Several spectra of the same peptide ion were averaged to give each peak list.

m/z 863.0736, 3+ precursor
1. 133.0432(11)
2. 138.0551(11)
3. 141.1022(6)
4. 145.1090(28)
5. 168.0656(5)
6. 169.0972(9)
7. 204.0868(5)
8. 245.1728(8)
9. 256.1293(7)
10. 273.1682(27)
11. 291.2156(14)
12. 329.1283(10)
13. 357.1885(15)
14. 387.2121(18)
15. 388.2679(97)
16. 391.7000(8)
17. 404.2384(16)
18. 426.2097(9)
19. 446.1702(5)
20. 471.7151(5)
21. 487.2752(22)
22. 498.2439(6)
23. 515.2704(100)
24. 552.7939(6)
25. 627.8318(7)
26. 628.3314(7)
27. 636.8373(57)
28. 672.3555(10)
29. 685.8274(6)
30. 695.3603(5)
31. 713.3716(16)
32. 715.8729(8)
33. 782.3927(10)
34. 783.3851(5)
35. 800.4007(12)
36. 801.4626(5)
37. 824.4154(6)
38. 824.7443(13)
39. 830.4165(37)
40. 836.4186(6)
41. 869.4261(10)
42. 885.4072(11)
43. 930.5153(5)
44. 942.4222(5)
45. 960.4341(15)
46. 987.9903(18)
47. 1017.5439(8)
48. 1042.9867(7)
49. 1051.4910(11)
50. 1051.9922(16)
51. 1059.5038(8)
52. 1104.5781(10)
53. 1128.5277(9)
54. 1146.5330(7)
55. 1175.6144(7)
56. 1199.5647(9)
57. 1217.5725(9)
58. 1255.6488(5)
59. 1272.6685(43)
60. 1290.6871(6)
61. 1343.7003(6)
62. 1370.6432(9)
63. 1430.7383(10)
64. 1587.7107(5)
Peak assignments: 291.22 [y1 +K(itraq4)], 388.27 [y2 +P], 1370.64 [y11], 685.83 [y11(2+)], 273.17 [b1 +(itraq4)-Q], 387.21 [b2 +N], 515.27 [b3 +Q], 713.37 [b5 +PT], 800.40 [b6 +S], 960.43 [b7 +C(cam)], 1059.50 [b8 +V], 1146.53 [b9 +S], 1217.57 [b10 +A], 930.52 [y7-98], 1017.54 [y8-98], 1104.58 [y9-98], 552.79 [y9-98(2+)], 1175.61 [y10-98], 1272.67 [y11-98], 636.84 [y11-98(2+)], 1343.70 [y12-98], 672.36 [y12-98(2+)], 1430.74 [y13-98], 715.87 [y13-98(2+)], 885.41 [y15-18(2+)], 987.99 [y18-98(2+)], 498.24 [b3-17], 695.36 [b5-18], 782.39 [b6-18], 942.42 [b7-18], 1128.53 [b9-18], 1199.56 [b10-18], 1051.49 [b19-98(2+)], 245.17 [a1], 487.28 [a3], 830.42 [precursor-98(3+)], 141.10 [internal AP-28], 169.10 [internal AP], 256.13 [internal SAP], 446.17 [internal PTSC(cam)], 133.04 [C(cam) immonium], 145.11 [whole tag], 783.39 [b6-18 isotope], 1051.99 [b19-98(2+) isotope]
Putative IDs:
1. (itraq4)-QNQPTSC(cam)VSAPASSETSRS(ph)PK(itraq4) (75%)
2. (itraq4)-QNQPTSC(cam)VSAPASSETS(ph)RSPK(itraq4) (15%)
Localization is not certain.
Protein's organism: Mus musculus

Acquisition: Sample source (organism): Mus musculus. For these spectra the fragmentation method was HCD.